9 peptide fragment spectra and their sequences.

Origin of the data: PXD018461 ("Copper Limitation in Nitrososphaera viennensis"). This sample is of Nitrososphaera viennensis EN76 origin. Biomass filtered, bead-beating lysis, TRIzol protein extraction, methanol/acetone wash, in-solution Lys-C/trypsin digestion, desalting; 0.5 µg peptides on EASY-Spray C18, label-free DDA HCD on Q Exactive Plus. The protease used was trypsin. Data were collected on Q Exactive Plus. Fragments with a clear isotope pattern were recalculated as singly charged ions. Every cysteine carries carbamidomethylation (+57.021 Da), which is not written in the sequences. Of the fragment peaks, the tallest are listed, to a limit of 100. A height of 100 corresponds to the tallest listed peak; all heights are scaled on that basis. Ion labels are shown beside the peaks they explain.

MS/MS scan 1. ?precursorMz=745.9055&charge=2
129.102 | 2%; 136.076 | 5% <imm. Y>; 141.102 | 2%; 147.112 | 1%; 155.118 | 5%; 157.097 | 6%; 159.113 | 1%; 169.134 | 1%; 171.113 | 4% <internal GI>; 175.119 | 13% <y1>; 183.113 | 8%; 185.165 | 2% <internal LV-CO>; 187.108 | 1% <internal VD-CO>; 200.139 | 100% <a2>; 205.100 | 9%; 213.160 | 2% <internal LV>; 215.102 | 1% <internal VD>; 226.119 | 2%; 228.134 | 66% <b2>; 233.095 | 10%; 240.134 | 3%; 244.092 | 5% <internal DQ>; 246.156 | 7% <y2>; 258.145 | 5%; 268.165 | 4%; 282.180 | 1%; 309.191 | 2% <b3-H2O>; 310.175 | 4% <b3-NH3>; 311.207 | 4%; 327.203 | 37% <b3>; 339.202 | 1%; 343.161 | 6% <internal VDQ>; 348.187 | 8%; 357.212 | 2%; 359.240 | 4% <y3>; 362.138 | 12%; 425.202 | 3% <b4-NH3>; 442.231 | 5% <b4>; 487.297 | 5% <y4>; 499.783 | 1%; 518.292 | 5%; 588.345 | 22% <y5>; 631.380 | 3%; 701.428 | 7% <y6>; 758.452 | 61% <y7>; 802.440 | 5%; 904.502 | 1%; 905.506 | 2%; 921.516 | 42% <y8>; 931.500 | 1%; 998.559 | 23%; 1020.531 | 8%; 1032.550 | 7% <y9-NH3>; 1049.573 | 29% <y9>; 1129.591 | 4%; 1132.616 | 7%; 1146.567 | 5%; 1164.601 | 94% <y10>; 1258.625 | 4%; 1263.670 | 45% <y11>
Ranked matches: {"NLVDQYGITQLAR": "probable"}
Calculated monoisotopic mass: 1489.7889 Da
Mass error: +5.1 ppm
Matched intensity: 79%
Organism: Nitrososphaera viennensis
Neutral mass: 1489.796 Da
Residues whose order the peaks leave open: N1-L2

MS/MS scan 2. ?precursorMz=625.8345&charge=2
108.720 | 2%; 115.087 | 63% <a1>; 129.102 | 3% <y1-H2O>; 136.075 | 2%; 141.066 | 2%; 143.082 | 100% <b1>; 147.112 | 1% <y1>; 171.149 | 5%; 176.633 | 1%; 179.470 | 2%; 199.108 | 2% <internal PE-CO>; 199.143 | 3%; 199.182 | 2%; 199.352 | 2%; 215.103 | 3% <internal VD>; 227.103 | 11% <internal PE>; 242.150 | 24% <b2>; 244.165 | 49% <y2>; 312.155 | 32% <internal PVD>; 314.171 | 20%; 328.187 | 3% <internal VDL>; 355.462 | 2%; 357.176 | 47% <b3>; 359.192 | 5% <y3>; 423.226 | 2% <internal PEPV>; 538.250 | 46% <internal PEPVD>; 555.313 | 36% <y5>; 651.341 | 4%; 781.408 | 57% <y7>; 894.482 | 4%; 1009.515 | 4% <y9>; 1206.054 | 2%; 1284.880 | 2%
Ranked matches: {"[Carbamyl]-VVDLPEPVDPK": "probable"}
Calculated monoisotopic mass: 1249.6554 Da
Mass error: -0.8 ppm
Matched intensity: 90%
Organism: Nitrososphaera viennensis
Neutral mass: 1249.654 Da
Residues whose order the peaks leave open: P5-E6, P7-V8

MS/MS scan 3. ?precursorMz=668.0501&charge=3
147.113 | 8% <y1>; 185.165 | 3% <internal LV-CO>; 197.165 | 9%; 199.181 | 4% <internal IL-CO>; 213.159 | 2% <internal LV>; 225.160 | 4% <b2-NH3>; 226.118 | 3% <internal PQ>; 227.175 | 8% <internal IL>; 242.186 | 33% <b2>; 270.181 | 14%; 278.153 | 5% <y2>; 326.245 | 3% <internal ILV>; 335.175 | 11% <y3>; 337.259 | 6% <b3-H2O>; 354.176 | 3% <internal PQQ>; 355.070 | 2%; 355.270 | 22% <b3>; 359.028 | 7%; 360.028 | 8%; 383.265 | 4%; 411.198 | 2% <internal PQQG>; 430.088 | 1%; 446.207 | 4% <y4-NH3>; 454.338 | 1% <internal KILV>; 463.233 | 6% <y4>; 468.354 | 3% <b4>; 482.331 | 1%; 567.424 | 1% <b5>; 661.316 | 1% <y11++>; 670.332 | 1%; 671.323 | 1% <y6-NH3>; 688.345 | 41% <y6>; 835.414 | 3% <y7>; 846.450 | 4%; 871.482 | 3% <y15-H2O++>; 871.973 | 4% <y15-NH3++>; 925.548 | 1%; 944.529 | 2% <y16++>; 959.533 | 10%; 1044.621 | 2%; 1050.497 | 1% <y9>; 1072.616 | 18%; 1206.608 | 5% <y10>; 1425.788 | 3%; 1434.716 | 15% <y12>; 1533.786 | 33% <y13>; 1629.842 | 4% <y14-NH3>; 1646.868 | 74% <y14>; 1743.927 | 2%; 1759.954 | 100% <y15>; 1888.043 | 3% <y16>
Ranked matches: {"LKILVIDRNTFPQQGMK with an M+1 precursor": "secure"}
Calculated monoisotopic mass: 2000.1241 Da
Matched intensity: 83%
Organism: Nitrososphaera viennensis
Neutral mass: 2001.128 Da (M+1 peak)
Residues whose order the peaks leave open: N9-T10, P12-Q13

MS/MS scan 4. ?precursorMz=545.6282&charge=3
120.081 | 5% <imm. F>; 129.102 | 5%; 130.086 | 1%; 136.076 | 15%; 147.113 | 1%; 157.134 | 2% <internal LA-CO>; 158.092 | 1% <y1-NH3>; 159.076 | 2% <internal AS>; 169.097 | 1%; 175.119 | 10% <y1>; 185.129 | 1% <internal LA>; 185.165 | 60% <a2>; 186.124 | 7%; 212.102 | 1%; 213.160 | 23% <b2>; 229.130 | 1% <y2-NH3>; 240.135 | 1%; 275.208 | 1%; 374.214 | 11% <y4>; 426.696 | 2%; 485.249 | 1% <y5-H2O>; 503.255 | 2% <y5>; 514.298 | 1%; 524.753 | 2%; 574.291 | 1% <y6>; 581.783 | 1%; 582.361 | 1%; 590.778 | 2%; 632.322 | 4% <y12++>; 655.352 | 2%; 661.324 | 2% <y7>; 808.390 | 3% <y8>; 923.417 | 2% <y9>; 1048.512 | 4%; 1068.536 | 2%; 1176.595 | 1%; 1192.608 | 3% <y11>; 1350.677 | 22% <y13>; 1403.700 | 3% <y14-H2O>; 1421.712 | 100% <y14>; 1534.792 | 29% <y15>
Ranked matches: {"VLASAIRDFSAEGAAR with an M+1 precursor": "secure"}
Calculated monoisotopic mass: 1632.8584 Da
Matched intensity: 85%
Organism: Nitrososphaera viennensis
Neutral mass: 1633.863 Da (M+1 peak)
Residues whose order the peaks leave open: I6-R7, G13-A15

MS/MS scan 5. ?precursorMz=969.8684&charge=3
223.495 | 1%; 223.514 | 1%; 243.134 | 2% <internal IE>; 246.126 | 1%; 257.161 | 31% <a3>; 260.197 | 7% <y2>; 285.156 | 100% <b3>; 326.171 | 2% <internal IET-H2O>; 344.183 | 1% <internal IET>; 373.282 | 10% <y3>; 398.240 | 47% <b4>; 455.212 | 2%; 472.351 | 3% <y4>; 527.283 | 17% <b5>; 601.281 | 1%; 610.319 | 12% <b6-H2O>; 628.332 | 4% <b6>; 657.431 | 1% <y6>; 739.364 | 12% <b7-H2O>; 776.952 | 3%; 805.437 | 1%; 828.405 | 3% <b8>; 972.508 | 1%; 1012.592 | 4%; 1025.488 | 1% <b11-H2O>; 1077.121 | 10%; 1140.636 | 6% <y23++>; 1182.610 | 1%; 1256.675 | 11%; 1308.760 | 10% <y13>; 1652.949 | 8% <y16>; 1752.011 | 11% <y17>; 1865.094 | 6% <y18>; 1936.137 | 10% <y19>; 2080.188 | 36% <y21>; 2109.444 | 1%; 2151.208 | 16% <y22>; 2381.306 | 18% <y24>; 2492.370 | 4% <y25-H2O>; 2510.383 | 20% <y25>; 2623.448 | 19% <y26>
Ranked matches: {"[Carbamyl]-GAIIETEAGSALVTSRPGQNGVVNAVLIK": "probable"}
Calculated monoisotopic mass: 2906.5825 Da
Mass error: +0.3 ppm
Matched intensity: 91%
Organism: Nitrososphaera viennensis
Neutral mass: 2906.583 Da
Residues whose order the peaks leave open: G1-I3, G9-S10, T14-R16, P17-V23, N24-A25, I28-K29

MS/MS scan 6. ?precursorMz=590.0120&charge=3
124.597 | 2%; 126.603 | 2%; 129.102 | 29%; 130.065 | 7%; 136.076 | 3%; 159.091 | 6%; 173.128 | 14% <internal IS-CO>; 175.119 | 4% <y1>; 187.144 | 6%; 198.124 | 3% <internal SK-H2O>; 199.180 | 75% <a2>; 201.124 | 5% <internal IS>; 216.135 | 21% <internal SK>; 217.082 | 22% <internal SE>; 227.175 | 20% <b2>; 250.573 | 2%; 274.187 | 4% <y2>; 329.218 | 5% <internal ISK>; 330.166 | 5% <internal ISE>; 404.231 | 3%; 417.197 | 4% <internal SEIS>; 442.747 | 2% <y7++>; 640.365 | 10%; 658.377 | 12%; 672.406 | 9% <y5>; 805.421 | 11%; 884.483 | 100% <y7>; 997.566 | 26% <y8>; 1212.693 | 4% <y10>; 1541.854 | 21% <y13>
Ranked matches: {"IISEISKLPDVK[Acetyl]EVR": "probable"}
Calculated monoisotopic mass: 1767.0142 Da
Mass error: -0.0 ppm
Matched intensity: 79%
Organism: Nitrososphaera viennensis
Neutral mass: 1767.014 Da
Residues whose order the peaks leave open: S3-I5, S6-K7, P9-D10, V11-E13

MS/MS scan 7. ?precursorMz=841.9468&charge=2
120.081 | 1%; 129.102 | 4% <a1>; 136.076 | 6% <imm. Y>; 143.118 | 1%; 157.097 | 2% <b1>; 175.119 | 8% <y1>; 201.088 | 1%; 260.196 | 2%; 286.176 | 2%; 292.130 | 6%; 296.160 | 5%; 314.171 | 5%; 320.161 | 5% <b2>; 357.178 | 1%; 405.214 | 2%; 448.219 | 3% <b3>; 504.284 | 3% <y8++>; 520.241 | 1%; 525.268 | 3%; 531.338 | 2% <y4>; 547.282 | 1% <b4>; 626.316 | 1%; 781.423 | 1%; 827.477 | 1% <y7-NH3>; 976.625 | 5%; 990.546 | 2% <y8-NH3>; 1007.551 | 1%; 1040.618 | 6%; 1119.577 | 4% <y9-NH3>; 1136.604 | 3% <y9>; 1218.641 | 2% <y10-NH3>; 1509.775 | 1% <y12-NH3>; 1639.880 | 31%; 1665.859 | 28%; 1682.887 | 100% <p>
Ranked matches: {"[Carbamyl]-LYQVEYAIETVRR": "probable"}
Calculated monoisotopic mass: 1681.8788 Da
Mass error: +0.2 ppm
Matched intensity: 58%
Organism: Nitrososphaera viennensis
Neutral mass: 1681.879 Da
Residues whose order the peaks leave open: Y6-E9, T10-R12

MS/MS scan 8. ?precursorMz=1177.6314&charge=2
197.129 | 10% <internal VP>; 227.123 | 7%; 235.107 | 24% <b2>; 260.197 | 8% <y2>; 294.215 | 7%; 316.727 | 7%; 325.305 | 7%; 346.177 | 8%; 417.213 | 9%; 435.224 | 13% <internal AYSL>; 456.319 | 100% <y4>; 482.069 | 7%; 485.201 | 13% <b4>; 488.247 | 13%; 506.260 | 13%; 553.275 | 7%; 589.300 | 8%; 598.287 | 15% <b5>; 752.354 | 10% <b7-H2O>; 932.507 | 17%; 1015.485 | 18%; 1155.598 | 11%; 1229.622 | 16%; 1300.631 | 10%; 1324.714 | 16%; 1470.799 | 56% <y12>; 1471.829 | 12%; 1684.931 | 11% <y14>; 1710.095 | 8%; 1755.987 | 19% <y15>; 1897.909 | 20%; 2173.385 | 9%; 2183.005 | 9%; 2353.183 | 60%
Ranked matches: {"YAYSLATIFNSFYEKVPVLK with an M+1 precursor": "probable"}
Calculated monoisotopic mass: 2352.2406 Da
Matched intensity: 48%
Organism: Nitrososphaera viennensis
Neutral mass: 2353.248 Da (M+1 peak)
Residues whose order the peaks leave open: Y1-A2, Y3-S4, T7-I8, F9-V16, P17-V18, L19-K20

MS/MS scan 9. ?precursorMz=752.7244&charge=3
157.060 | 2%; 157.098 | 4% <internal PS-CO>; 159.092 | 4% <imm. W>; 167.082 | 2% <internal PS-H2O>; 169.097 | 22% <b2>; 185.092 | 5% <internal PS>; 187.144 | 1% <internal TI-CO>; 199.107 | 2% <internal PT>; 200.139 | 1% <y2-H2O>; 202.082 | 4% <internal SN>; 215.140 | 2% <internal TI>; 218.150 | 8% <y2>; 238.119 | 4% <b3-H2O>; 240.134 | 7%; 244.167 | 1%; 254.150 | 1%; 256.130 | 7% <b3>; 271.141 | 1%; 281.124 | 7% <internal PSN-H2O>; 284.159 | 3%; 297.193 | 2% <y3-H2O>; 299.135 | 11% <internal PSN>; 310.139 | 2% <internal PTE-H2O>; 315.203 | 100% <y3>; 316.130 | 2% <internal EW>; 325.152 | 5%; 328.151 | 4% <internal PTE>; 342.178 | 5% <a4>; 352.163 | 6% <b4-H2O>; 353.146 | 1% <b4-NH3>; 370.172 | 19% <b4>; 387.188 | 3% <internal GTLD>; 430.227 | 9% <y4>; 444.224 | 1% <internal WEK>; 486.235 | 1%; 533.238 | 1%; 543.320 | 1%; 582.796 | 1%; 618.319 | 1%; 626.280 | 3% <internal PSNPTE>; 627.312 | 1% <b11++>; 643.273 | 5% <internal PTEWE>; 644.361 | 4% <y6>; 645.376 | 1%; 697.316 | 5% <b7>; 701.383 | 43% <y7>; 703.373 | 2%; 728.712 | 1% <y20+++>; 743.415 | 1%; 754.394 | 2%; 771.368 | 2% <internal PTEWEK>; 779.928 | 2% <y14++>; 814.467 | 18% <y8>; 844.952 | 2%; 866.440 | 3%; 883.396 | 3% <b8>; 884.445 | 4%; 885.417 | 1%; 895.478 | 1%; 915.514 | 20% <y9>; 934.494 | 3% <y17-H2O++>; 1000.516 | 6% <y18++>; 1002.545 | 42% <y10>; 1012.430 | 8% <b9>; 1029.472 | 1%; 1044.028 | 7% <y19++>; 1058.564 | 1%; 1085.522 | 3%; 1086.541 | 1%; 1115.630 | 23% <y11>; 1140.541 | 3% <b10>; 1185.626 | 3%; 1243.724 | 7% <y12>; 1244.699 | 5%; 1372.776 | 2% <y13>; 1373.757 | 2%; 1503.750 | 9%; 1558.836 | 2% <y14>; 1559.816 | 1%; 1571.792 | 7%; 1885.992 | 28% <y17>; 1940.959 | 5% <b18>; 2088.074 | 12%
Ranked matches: {"APSNPTEWEKLSTIGTLDPAK with an M+1 precursor": "secure"}
Calculated monoisotopic mass: 2254.1481 Da
Matched intensity: 84%
Organism: Nitrososphaera viennensis
Neutral mass: 2255.151 Da (M+1 peak)
Residues whose order the peaks leave open: P5-E7, T16-L17, A20-K21